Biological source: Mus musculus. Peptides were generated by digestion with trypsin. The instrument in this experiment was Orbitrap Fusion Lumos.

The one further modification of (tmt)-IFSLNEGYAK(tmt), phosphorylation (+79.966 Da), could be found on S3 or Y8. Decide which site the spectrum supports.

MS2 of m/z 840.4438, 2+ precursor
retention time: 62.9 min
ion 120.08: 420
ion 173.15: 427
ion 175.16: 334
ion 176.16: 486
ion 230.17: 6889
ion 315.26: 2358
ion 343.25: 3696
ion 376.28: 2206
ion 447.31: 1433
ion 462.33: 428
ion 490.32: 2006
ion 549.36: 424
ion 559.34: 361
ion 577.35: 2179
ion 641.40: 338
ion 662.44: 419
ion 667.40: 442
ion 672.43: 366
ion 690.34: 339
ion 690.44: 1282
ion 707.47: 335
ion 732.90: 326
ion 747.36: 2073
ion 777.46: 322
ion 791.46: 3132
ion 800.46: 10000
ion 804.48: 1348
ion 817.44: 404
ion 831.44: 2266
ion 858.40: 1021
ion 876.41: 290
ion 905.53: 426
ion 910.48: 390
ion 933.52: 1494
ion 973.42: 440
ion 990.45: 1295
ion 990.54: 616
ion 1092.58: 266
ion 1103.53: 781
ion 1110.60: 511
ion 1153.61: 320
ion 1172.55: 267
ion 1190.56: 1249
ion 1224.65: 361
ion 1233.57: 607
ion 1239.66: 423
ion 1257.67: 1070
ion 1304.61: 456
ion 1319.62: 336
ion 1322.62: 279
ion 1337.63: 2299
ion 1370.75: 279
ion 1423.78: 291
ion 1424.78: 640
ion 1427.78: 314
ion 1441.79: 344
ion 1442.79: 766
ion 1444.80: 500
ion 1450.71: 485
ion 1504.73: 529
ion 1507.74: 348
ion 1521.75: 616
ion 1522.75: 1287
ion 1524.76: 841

Ion evidence (b3 at 577.35, y4 at 747.36 and b6 at 933.52) fits Y8, not S3. The modification is located at Y8, i.e. (tmt)-IFSLNEGY(ph)AK(tmt).

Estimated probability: 99%
Labelled peaks:
| m/z | ion |
|---|---|
| 120.08 | imm F |
| 230.17 | whole tag |
| 315.26 | a1 |
| 343.25 | b1 |
| 376.28 | y1 |
| 447.31 | y2 |
| 462.33 | a2 |
| 490.32 | b2 |
| 549.36 | a3 |
| 559.34 | b3-H2O |
| 577.35 | b3 |
| 662.44 | a4 |
| 672.43 | b4-H2O |
| 690.34 | y3 |
| 690.44 | b4 |
| 747.36 | y4 |
| 791.46 | parent-H3PO4 2+ |
| 804.48 | b5 |
| 831.44 | parent-H2O 2+ |
| 858.40 | y5-H2O |
| 876.41 | y5 |
| 905.53 | a6 |
| 933.52 | b6 |
| 973.42 | y6-NH3 |
| 990.45 | y6 |
| 990.54 | b7 |
| 1103.53 | y7 |
| 1172.55 | y8-H2O |
| 1190.56 | y8 |
| 1233.57 | b8 |
| 1304.61 | b9 |
| 1319.62 | y9-H2O |
| 1337.63 | y9 |